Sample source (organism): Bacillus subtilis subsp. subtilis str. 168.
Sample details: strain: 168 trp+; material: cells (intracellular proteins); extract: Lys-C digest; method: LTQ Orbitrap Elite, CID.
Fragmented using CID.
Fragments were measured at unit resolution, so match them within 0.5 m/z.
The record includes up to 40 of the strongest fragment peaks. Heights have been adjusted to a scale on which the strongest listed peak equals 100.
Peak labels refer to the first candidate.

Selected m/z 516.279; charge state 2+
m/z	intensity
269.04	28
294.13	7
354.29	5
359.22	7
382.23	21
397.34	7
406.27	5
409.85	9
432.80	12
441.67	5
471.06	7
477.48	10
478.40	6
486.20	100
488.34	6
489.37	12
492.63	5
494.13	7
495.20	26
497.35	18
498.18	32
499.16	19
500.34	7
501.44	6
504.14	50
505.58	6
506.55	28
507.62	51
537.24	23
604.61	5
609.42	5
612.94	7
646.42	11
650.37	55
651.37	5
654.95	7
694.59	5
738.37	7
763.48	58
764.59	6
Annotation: 763.48 y6; 650.37 y5; 507.62 prec-H2O²⁺; 269.04 b2; 495.20 b4; 537.24 y4; 382.23 b3; 294.13 y2; 738.37 b6; 764.59 y6 isotope; 406.27 y3-NH3; 651.37 y5 isotope; 354.29 a3; 609.42 b5
Candidate: [Delta:H(2)C(2)]-NQLINEFK 85%
Theoretical neutral mass: 1030.5447 Da
Explained intensity: 44%
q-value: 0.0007
Protein: Small ribosomal subunit protein uS15 (rpsO, P21473)
Protein positions: 9-16
Species: Bacillus subtilis